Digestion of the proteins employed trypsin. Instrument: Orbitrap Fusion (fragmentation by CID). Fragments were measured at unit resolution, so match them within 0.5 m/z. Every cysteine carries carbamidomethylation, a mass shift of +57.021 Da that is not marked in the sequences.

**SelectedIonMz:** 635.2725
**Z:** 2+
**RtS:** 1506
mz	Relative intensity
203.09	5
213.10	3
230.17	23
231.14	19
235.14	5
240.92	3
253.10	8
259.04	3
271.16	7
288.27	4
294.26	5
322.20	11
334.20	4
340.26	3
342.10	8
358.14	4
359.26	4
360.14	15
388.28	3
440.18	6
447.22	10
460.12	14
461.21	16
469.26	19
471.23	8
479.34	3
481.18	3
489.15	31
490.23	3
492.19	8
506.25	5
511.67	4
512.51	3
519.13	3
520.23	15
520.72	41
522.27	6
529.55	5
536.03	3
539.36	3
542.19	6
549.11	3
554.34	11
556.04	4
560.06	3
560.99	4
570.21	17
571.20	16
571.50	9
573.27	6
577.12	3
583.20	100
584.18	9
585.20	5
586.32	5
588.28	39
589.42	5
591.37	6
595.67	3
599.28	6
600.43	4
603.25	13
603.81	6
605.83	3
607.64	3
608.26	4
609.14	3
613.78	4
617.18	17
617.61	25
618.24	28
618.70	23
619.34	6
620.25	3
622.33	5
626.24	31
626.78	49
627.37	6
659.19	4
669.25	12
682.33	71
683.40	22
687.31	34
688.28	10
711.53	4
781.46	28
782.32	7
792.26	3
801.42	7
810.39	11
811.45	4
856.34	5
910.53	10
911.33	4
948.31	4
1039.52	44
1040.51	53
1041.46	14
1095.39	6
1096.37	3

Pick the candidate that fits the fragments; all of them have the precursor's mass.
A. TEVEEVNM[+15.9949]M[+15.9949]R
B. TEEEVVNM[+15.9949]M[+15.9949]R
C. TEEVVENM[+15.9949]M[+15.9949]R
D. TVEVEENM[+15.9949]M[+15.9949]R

The answer is B, TEEEVVNM[+15.9949]M[+15.9949]R.

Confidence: very strong, 99%
Peaks accounted for:
  203.09 a2
  213.10 b2-H2O
  231.14 b2
  322.20 y2
  342.10 b3-H2O
  360.14 b3
  461.21 a4
  469.26 y3
  471.23 b4-H2O
  489.15 b4
  490.23 b4 isotope
  520.72 y8²⁺
  570.21 b5-H2O
  583.20 y4
  584.18 y4 isotope
  588.28 b5
  589.42 b5 isotope
  626.24 prec-H2O²⁺
  669.25 b6-H2O
  682.33 y5
  683.40 y5 isotope
  687.31 b6
  688.28 b6 isotope
  781.46 y6
  782.32 y6 isotope
  801.42 b7
  910.53 y7
  1039.52 y8
  1095.39 b9
  1096.37 b9 isotope